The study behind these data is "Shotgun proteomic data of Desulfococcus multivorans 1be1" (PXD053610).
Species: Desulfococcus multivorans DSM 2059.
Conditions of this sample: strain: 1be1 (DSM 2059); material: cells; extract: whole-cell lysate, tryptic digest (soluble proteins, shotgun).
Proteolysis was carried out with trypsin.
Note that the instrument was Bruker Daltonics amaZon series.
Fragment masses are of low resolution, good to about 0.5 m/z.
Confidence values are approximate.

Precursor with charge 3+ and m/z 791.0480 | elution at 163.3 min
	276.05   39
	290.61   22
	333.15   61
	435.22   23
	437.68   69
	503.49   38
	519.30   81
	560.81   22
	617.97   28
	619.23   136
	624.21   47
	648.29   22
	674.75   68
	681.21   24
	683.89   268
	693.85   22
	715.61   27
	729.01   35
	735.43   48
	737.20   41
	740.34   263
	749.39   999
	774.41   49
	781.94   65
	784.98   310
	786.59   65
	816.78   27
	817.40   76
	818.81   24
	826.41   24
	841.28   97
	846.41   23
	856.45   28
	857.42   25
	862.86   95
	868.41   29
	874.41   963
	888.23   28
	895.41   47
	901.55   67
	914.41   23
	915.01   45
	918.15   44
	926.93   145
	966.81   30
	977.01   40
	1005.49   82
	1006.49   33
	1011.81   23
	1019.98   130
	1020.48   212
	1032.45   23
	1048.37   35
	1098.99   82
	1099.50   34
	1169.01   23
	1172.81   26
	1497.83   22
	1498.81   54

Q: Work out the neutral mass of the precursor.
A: 2370.122 Da = 3 × (m/z − 1.00728).

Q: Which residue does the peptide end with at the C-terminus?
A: It is arginine (R).

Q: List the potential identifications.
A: AERPDLITLDLEMPEEWGTR 99%

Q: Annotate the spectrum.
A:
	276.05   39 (y2+)
	290.61   22 (unknown)
	333.15   61 (y3+)
	435.22   23 (unknown)
	437.68   69 (y7++)
	503.49   38 (y8++)
	519.30   81 (y4+)
	560.81   22 (unknown)
	617.97   28 (unknown)
	619.23   136 (b11++)
	624.21   47 (y10++)
	648.29   22 (y5+)
	674.75   68 (unknown)
	681.21   24 (unknown)
	683.89   268 (b12++)
	693.85   22 (unknown)
	715.61   27 (unknown)
	729.01   35 (unknown)
	735.43   48 (unknown)
	737.20   41 (unknown)
	740.34   263 (b13-H2O++)
	749.39   999 (b13++)
	774.41   49 (unknown)
	781.94   65 (unknown)
	784.98   310 (p-H2O+++)
	786.59   65 (unknown)
	816.78   27 (unknown)
	817.40   76 (unknown)
	818.81   24 (unknown)
	826.41   24 (unknown)
	841.28   97 (unknown)
	846.41   23 (unknown)
	856.45   28 (y7-H2O+)
	857.42   25 (unknown)
	862.86   95 (b15++)
	868.41   29 (unknown)
	874.41   963 (y7+)
	888.23   28 (unknown)
	895.41   47 (unknown)
	901.55   67 (unknown)
	914.41   23 (unknown)
	915.01   45 (unknown)
	918.15   44 (unknown)
	926.93   145 (b16++)
	966.81   30 (unknown)
	977.01   40 (unknown)
	1005.49   82 (y8+)
	1006.49   33 (y8+ 13C)
	1011.81   23 (unknown)
	1019.98   130 (unknown)
	1020.48   212 (b17++)
	1032.45   23 (unknown)
	1048.37   35 (unknown)
	1098.99   82 (b19++)
	1099.50   34 (unknown)
	1169.01   23 (unknown)
	1172.81   26 (unknown)
	1497.83   22 (b13+)
	1498.81   54 (unknown)

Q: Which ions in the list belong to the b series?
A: b11, b12, b13, b15, b16, b17 and b19.

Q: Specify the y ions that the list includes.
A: y2, y3, y4, y5, y7, y8 and y10.

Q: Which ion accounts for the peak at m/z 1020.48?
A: m/z: 1020.48 | Ion: b17++ | Description: the first 17 residues (AERPDLITLDLEMPEEW), charge 2+

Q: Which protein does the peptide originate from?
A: Response regulator receiver protein (dsmv_0147, S7TTL2), residues 44 to 63.